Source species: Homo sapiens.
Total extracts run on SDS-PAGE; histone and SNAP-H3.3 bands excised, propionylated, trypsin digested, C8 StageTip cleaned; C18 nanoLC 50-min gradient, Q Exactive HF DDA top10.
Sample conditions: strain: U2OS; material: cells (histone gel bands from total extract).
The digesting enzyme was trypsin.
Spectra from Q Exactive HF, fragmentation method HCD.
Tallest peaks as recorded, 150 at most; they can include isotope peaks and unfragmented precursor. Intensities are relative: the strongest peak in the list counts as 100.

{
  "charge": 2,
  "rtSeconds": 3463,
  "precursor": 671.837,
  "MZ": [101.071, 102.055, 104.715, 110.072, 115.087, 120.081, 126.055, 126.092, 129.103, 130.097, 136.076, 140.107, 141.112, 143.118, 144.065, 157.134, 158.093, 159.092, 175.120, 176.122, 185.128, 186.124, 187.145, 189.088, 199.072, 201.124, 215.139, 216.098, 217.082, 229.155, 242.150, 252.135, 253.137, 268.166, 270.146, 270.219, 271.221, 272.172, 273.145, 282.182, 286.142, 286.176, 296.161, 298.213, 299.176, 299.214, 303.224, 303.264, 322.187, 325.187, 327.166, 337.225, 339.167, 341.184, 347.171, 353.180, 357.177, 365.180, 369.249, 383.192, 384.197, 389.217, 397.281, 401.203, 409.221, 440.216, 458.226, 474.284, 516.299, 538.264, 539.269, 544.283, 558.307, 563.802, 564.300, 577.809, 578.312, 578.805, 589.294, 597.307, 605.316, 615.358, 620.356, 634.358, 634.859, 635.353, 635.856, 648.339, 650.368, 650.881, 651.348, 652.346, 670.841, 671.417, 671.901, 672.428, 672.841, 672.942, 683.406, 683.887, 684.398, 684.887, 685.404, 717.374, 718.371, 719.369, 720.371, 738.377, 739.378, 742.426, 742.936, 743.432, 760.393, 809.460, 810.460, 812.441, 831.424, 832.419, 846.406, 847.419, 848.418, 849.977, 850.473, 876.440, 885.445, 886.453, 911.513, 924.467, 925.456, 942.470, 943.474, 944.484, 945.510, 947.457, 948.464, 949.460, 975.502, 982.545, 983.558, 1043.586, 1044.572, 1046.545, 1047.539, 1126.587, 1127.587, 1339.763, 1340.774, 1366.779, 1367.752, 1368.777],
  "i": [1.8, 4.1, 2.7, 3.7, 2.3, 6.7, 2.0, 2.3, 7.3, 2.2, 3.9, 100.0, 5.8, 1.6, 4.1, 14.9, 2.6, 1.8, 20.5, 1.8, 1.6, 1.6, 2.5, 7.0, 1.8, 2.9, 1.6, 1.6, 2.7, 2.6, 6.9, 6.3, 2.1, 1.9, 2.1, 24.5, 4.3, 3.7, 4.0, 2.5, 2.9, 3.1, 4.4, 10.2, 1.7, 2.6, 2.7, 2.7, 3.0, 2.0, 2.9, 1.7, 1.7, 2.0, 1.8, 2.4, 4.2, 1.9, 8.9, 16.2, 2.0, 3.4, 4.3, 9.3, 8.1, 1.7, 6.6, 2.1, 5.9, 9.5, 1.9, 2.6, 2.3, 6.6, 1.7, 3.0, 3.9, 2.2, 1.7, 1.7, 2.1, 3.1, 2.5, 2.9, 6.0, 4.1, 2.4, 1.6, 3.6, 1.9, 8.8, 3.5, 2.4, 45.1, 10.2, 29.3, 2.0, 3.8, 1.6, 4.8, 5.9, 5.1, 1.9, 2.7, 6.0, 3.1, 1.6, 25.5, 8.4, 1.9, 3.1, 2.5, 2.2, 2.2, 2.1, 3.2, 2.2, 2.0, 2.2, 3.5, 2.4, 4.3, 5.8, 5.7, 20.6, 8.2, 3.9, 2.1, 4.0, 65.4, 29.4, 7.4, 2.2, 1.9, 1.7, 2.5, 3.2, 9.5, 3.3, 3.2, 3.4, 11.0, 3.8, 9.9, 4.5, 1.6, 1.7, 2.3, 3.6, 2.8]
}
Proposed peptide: DTK(prop)GFSLESFR - probable
Modifications: propionylation on K3; Bond coverage: 9 of 10; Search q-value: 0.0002; Protein: Kinetochore-associated protein DSN1 homolog (DSN1, Q9H410); Species: Homo sapiens; Observed mass: 1341.659 Da; Stretches of unproven order: D1-T2
Matched peaks:
102.055	immonium E
120.081	immonium F
158.093	y1-NH3
175.120	y1
176.122	y1 iso1
189.088	a2
199.072	b2-H2O
217.082	b2
322.187	y2
383.192	b3-H2O
384.197	b3-H2O iso1
389.217	int. K(prop)GF
401.203	b3
409.221	y3
440.216	b4-H2O
458.226	b4
538.264	y4
539.269	y4 iso1
563.802	y9(2+)
564.300	y9(2+) iso1
605.316	y10-H2O(2+)
651.348	y5
652.346	y5 iso1
738.377	y6
739.378	y6 iso1
885.445	y7
886.453	y7 iso1
924.467	y8-H2O
925.456	y8-NH3
942.470	y8
943.474	y8 iso1
944.484	y8 iso2
1126.587	y9
1127.587	y9 iso1